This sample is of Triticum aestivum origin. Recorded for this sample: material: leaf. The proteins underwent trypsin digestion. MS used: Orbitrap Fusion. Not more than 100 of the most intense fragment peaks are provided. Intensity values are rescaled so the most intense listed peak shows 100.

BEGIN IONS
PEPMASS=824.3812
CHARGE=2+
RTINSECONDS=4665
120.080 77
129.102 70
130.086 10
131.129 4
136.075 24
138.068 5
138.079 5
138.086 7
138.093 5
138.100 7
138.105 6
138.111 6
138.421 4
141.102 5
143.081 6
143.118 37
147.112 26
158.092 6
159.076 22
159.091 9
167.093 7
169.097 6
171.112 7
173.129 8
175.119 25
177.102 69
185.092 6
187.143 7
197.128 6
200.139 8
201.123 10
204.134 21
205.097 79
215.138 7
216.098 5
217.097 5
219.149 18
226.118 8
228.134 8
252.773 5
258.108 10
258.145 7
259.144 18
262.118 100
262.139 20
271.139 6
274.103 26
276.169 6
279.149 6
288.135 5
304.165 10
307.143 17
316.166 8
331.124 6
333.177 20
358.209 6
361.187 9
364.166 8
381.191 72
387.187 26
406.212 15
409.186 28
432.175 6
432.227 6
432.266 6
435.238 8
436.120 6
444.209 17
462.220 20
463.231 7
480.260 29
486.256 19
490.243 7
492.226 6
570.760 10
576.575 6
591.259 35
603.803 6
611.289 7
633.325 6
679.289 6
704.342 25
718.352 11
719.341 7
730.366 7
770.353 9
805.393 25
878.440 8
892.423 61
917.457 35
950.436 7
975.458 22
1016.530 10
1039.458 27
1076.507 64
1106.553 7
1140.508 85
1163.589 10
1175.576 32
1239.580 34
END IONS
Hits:
1) GFGFVTM(+15.99)STIEEADK (firm, 99%)
Molecular formula: C72H110N16O26S; Mass error: -1.2 ppm; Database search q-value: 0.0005; Measured neutral mass: 1646.748 Da; Residues the ladder does not order: G1-F2
Ion assignments:
120.080 → imm(F)
129.102 → y1-H2O
130.086 → y1-NH3
147.112 → y1
173.129 → int VT-CO
177.102 → a2
187.143 → int TI-CO
197.128 → int TI-H2O
201.123 → int VT
205.097 → b2
215.138 → int TI
262.118 → b3
262.139 → y2
304.165 → int GFV
333.177 → y3
381.191 → a4
409.186 → b4
444.209 → y4-H2O
462.220 → y4
490.243 → b5-H2O
570.760 → y10++
591.259 → y5
611.289 → y11-H2O++
704.342 → y6
805.393 → y7
892.423 → y8
975.458 → y9-CH4SO
1039.458 → y9
1076.507 → y10-CH4SO
1140.508 → y10
1175.576 → y11-CH4SO
1239.580 → y11